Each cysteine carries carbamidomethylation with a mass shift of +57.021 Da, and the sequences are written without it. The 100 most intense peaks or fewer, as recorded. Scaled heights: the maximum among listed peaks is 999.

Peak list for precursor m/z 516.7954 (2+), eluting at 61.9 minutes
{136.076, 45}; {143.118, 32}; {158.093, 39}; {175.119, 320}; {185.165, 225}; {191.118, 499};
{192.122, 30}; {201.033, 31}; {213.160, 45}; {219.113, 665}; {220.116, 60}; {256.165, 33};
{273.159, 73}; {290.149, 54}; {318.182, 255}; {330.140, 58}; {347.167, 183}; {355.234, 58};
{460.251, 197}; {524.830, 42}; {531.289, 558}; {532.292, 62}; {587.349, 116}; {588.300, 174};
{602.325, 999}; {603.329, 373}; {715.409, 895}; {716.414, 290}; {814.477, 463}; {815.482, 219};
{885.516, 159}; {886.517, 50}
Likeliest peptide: FAVIAAIGDR
ID confidence: 99%
Chemical formula: C47H77N13O13; Bond coverage: 9 of 9; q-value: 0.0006; Protein match: Myosin-7 (Myh7, Q91Z83); Residues: 195-204; Measured neutral mass: 1031.576 Da; Stretches of unproven order: none
Assignments:
* 602.325 = y_6
* 715.409 = y_7
* 219.113 = b_2
* 531.289 = y_5
* 191.118 = a_2
* 814.477 = y_8
* 603.329 = y_6 isotope
* 175.119 = y_1
* 716.414 = y_7 isotope
* 318.182 = b_3
* 185.165 = int(VI-CO)
* 815.482 = y_8 isotope
* 460.251 = y_4
* 347.167 = y_3
* 885.516 = y_9
* 532.292 = y_5 isotope
* 220.116 = b_2 isotope
* 330.140 = y_3-NH3
* 355.234 = int(AVIA)
* 290.149 = y_2
* 886.517 = y_9 isotope
* 213.160 = int(VI)
* 158.093 = y_1-NH3
* 256.165 = int(IAA)
* 192.122 = a_2 isotope

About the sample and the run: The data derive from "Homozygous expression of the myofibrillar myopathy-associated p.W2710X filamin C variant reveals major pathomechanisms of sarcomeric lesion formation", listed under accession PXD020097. The sample derives from Mus musculus. The sample: material: soleus muscle fiber sarcoplasm, laser-microdissected; extract: tryptic digest. Protease for the digest: trypsin. Measured on Q Exactive.